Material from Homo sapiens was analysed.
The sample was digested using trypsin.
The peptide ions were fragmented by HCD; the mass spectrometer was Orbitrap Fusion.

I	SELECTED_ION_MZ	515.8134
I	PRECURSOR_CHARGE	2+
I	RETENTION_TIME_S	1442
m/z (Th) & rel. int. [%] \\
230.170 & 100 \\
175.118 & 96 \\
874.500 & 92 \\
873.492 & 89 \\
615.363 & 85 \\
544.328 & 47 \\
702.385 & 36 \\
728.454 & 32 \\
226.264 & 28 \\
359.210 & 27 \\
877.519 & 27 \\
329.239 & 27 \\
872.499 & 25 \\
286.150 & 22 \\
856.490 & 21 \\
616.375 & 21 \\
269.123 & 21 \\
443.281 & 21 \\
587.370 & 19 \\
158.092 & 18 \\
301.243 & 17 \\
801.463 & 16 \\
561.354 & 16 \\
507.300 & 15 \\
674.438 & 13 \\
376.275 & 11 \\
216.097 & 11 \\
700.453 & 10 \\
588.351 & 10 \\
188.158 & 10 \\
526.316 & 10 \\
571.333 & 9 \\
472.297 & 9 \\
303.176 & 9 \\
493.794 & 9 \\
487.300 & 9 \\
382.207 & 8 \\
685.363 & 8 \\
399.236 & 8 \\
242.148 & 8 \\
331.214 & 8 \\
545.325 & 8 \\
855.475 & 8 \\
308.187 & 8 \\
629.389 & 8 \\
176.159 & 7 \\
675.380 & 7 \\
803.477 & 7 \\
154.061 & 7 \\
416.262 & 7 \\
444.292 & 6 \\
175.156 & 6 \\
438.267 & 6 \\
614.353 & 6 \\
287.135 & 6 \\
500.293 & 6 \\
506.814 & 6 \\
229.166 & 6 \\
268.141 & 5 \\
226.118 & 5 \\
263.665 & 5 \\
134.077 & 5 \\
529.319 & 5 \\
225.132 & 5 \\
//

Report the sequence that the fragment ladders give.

The precursor at m/z 515.8134 with charge 2+ has a neutral mass of 1029.612 Da.

y ladder (C-terminus first), start = water + proton (19.018):
y1 175.118: +156.100 = R
y2 303.176: +128.058 = Q
y3 416.262: +113.086 = L/I
y4 487.300: +71.038 = A
y5 588.351: +101.051 = T
y6 702.385: +114.034 = N
Last y -> MH+ (whole peptide): 328.23 = V with the terminal +229.16

Series: b; read from: N-terminus; start: a proton (1.007):
b1 329.239: +328.232 = V with the terminal +229.16
b2 443.281: +114.042 = N
b3 544.328: +101.047 = T
b4 615.363: +71.035 = A
b5 728.454: +113.091 = L/I
Remainder from the last b ion to MH+ minus water: 284.15 = tentatively Q + R, order unknown

The matching sequence is [+229.1629]-VNTALQR, which has a calculated mass of 1029.613 Da. These steps cannot tell L from I.

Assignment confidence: 0.99
Interpreted peaks:
- 230.17: cleaved tag
- 175.12: y1
- 615.36: b4
- 544.33: b3
- 702.39: y6
- 728.45: b5
- 329.24: b1
- 286.15: y2-NH3
- 269.12: NTA-H2O internal
- 443.28: b2
- 587.37: a4
- 158.09: y1-NH3
- 301.24: a1
- 507.30: precursor-NH3^2
- 700.45: a5
- 588.35: y5
- 526.32: b3-H2O
- 303.18: y2
- 487.30: y4
- 685.36: y6-NH3
- 399.24: y3-NH3
- 416.26: y3
- 287.14: NTA internal
- 506.81: precursor-H2O^2